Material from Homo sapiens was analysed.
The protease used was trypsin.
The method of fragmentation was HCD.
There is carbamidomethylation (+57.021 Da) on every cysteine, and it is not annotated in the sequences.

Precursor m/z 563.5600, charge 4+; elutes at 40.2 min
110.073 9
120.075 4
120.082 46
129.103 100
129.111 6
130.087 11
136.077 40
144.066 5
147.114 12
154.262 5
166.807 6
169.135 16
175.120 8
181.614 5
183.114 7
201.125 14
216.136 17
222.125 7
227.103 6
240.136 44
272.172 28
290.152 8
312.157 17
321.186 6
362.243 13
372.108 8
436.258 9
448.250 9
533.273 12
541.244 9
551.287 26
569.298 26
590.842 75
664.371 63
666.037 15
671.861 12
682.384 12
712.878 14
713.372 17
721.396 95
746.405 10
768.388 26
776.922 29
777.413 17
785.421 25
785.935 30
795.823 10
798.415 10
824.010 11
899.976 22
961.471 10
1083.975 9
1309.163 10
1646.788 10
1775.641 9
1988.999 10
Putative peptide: EKPVDLQNFGLRTDIYSKK, strong, 90%
Modified residues: none; Precursor error: +4.5 ppm; Matched intensity: 63%; Residues the ladder does not order: E1-D5, G10-Y16, S17-K18
Labelled peaks: 129.103 (y1-H2O) | 721.396 (y12(2+)) | 590.842 (y10(2+)) | 664.371 (y11(2+)) | 120.082 (imm F) | 240.136 (b2-H2O) | 136.077 (imm Y) | 776.922 (y13-NH3(2+)) | 551.287 (b5-H2O) | 569.298 (b5) | 785.421 (y13(2+)) | 312.157 (internal PVD) | 216.136 (internal SK) | 712.878 (y12-NH3(2+)) | 362.243 (y3) | 682.384 (b6) | 147.114 (y1) | 130.087 (y1-NH3) | 798.415 (b14-H2O(2+)) | 436.258 (b4-H2O)